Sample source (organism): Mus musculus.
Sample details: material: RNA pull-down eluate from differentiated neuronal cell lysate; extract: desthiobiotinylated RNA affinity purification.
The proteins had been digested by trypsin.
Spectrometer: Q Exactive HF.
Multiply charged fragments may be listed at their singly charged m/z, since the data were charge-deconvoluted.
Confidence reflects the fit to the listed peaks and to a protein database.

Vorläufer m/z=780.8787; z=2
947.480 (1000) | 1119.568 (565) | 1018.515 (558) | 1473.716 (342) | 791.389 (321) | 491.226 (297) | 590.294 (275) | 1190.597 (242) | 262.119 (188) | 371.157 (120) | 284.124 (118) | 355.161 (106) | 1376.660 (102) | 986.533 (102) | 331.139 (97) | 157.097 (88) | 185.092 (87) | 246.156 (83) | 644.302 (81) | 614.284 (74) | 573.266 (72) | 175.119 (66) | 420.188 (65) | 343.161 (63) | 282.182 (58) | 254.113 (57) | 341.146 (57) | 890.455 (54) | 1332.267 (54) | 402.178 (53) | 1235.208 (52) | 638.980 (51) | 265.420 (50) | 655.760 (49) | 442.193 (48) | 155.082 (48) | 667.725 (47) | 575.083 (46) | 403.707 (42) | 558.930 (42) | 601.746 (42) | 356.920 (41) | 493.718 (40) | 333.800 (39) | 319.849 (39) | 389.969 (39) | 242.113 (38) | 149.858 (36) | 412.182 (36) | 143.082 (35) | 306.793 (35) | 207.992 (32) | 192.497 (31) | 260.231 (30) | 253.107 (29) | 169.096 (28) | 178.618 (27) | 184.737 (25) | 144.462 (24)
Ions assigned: y1 +R (175.119), y2 +A (246.156), y7 (791.389), y8 +V (890.455), y9 +G (947.480), y10 +A (1018.515), y11 +T (1119.568), y12 +A (1190.597), y14 +GE (1376.660), y15 +P (1473.716), b2 +SP (185.092), b3 +G (242.113), b4 +E (371.157), b5 +A (442.193), b7 +TA (614.284), a2 (157.097), a4 (343.161), int. PG (155.082), int. PGE (284.124), int. PGEA (355.161)
Match: SPGEATAGVSTLDEAR
Reliability: very high
Not ruled out: none found
Calculated mass: 1559.7427 Da
Share of listed intensity explained: 63%
Bonds covered: 11 of 15
Protein match: Lysine-specific demethylase 4B (Kdm4b, Q91VY5)
Residues whose order the peaks leave open: S10-E14